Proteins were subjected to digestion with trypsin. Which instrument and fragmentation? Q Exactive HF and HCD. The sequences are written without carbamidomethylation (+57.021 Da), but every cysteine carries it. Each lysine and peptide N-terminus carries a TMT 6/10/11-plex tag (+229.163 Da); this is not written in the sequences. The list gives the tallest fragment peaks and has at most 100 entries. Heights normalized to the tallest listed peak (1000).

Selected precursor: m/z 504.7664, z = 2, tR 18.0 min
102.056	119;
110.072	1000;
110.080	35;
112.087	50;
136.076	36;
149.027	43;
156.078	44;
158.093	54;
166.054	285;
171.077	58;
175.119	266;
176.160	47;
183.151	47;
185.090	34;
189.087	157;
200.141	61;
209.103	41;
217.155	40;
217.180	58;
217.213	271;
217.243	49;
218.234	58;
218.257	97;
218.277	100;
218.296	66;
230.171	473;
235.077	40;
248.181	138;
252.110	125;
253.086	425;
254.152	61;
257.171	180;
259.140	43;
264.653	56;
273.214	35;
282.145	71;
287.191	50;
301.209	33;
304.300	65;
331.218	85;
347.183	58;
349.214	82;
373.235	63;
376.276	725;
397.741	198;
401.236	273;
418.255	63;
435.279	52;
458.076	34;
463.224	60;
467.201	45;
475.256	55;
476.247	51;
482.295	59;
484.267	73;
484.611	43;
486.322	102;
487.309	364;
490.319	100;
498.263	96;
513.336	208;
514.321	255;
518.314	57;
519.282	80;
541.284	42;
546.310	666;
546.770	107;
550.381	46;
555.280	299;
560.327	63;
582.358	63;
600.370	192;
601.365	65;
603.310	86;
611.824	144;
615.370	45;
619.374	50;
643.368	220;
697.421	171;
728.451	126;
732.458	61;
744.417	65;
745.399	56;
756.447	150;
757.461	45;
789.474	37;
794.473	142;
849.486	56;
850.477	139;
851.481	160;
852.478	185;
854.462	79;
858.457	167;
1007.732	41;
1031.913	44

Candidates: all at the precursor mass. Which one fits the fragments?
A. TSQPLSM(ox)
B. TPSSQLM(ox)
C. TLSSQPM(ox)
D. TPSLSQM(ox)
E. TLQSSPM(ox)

It's A: TSQPLSM(ox). For the b and y ions, the match counts are 8 for A, 2 for B, 2 for C, 2 for D and 2 for E.

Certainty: very high, 99%
Annotation:
y1-CH4SO	102.056
y1	166.054
y2-CH4SO	189.087
intact tag	230.171
y2-H2O	235.077
y2	253.086
b1	331.218
b2	418.255
y4	463.224
a3	518.314
b3	546.310
a4	615.370
b4	643.368
a5	728.451
b5	756.447
Apparently also in the isolation window: GNIETNHNLPPSHK (4+), giving y1 376.276, b2 401.236, y2 513.336, b3 514.321, y3 600.370, y4 697.421, y5 794.473, b6 858.457